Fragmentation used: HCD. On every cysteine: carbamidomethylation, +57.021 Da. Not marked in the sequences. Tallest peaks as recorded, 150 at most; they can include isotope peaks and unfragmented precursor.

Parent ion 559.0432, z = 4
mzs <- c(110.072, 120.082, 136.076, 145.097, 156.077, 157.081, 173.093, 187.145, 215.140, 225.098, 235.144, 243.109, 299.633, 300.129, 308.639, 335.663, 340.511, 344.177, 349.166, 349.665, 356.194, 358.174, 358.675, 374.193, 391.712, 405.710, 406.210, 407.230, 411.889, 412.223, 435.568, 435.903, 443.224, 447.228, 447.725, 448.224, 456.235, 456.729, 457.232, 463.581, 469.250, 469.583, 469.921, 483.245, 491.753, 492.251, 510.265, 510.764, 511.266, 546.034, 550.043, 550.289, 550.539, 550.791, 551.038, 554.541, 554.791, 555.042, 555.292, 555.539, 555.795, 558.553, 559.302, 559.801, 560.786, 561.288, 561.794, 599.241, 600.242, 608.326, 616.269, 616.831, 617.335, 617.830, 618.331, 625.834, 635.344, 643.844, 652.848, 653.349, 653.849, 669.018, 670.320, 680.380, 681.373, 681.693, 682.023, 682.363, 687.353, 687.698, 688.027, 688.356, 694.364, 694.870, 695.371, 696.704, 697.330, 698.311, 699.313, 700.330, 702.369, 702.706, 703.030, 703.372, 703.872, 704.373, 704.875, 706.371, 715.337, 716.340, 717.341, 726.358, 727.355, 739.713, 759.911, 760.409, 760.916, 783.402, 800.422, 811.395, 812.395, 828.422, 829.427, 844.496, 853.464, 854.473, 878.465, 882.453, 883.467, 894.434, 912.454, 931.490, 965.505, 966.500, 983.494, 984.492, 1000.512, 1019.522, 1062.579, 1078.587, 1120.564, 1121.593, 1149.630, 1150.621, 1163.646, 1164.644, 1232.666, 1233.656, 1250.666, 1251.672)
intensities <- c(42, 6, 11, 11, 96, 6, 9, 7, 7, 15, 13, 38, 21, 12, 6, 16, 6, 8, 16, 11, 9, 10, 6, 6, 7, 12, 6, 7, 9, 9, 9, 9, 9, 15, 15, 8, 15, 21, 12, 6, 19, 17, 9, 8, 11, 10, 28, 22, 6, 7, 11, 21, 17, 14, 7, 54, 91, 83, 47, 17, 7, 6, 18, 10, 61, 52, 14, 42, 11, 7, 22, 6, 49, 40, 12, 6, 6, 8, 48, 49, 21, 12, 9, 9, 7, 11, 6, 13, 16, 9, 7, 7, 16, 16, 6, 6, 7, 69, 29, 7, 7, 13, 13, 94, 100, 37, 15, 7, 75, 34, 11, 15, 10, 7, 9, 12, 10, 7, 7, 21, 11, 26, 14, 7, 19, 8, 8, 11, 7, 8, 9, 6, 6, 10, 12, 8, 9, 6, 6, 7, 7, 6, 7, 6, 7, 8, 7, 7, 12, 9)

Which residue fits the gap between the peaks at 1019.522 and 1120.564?
Gap of 101.042 observed, consistent with residue mass 101.048 for threonine (T).

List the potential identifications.
QTDRDVITALTHRPWSLSH
Certainty: confident
Could also be: nothing close

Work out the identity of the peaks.
110.07 → imm(H)
145.10 → int TA-CO
156.08 → y1
157.08 → y1 isotope
173.09 → int TA
187.15 → int IT-CO
215.14 → int IT
225.10 → y2-H2O
243.11 → y2
299.63 → b5-H2O++
308.64 → b5++
340.51 → y8+++
349.17 → b6-H2O++
349.67 → b6-H2O++ isotope
356.19 → y3
358.17 → b6++
358.68 → b6++ isotope
374.19 → y9+++
405.71 → b7-H2O++
406.21 → b7-H2O++ isotope
411.89 → y10+++
412.22 → y10+++ isotope
435.57 → y11+++
435.90 → y11+++ isotope
443.22 → y4
456.24 → b8-H2O++
456.73 → b8-NH3++
457.23 → b8-NH3++ isotope
469.25 → y12+++
469.58 → y12+++ isotope
469.92 → y12+++ 2nd isotope
491.75 → b9-H2O++
492.25 → b9-H2O++ isotope
510.27 → y8++
510.76 → y8++ isotope
511.27 → y8++ 2nd isotope
554.54 → p-H2O++++
554.79 → p-NH3++++
555.04 → p-NH3++++ isotope
555.29 → p-NH3++++ 2nd isotope
555.54 → p-NH3++++ 3rd isotope
560.79 → y9++
561.29 → y9++ isotope
561.79 → y9++ 2nd isotope
599.24 → b5-NH3
600.24 → b5-NH3 isotope
608.33 → y10-H2O++
616.27 → b5
617.34 → y10++
643.84 → y11-H2O++
652.85 → y11++
653.35 → y11++ isotope
653.85 → y11++ 2nd isotope
694.36 → y12-H2O++
694.87 → y12-H2O++ isotope
695.37 → y12-H2O++ 2nd isotope
697.33 → b6-H2O
698.31 → b6-NH3
699.31 → b6-NH3 isotope
702.37 → y18+++
702.71 → y18+++ isotope
703.37 → y12++
703.87 → y12++ isotope
704.37 → y12++ 2nd isotope
704.88 → y12++ 3rd isotope
715.34 → b6
716.34 → b6 isotope
717.34 → b6 2nd isotope
726.36 → y6
727.36 → y6 isotope
759.91 → y13++
760.41 → y13++ isotope
760.92 → y13++ 2nd isotope
800.42 → a7
811.40 → b7-NH3
812.40 → b7-NH3 isotope
828.42 → b7
829.43 → b7 isotope
882.45 → y7
1000.51 → b9
1019.52 → y8
1120.56 → y9

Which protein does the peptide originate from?
Glycerophosphodiester phosphodiesterase 1 (GDE1, Q9NZC3), residues 215 to 233.

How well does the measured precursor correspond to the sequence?
The expected m/z is 559.0423, making the error +1.7 ppm.